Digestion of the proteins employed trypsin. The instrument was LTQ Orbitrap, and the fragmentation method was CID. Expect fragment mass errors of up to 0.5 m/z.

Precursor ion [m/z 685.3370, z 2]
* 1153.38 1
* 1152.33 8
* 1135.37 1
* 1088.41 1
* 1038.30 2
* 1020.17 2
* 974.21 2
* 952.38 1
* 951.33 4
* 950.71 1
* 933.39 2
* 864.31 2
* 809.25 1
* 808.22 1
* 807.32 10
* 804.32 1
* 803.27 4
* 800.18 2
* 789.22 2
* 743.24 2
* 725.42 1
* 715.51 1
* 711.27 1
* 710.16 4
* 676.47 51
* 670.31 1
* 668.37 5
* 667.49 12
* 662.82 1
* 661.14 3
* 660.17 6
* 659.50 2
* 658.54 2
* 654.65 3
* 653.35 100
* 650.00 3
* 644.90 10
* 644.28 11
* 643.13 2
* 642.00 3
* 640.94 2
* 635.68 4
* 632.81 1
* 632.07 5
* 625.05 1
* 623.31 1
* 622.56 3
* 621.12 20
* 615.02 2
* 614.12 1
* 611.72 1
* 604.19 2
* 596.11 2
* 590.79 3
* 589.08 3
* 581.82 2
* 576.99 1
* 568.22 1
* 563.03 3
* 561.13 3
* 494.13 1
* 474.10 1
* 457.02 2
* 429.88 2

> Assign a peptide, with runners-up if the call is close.
ERM[Oxidation]QVFGSSNKA [firm]

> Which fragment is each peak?
710.16 = y7; 621.12 = y11 2+; 561.13 = b4; 660.17 = b5; 807.32 = b6; 864.31 = b7; 951.33 = b8; 1038.30 = b9; 1152.33 = b10; 789.22 = b6-H2O; 933.39 = b8-H2O; 676.47 = p-H2O 2+; 661.14 = b5 iso1; 711.27 = y7 iso1; 808.22 = b6 iso1; 952.38 = b8 iso1; 1153.38 = b10 iso1

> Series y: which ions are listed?
y7 and y11.

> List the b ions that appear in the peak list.
b4, b5, b6, b7, b8, b9 and b10.

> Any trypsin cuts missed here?
2: after R2 and K11.